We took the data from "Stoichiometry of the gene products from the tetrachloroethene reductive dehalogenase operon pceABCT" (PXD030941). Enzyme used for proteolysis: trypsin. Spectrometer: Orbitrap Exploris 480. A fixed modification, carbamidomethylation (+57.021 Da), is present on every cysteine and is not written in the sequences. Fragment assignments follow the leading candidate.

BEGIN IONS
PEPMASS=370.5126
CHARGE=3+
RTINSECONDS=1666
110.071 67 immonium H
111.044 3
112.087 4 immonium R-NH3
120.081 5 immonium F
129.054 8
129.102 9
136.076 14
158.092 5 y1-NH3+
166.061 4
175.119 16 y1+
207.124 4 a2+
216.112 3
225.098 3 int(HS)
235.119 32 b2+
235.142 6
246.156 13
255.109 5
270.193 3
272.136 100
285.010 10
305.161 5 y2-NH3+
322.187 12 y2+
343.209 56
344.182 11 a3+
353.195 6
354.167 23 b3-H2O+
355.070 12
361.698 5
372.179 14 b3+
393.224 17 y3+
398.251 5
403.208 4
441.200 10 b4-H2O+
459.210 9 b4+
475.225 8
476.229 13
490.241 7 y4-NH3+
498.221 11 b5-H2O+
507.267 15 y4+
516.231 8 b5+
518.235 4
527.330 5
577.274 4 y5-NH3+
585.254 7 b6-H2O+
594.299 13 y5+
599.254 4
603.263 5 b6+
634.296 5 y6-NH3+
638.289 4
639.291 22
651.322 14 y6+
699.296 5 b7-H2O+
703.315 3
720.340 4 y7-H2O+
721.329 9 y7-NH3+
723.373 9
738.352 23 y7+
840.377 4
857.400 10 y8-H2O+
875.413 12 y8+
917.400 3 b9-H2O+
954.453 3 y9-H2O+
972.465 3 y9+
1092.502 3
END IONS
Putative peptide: HPHSGSNAFR, probability 99%
Modifications: none
Elemental formula: C47H68N18O14
Explained intensity: 54%
Backbone bonds with an ion: 9 of 9
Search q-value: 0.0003
Neutral mass: 1108.516 Da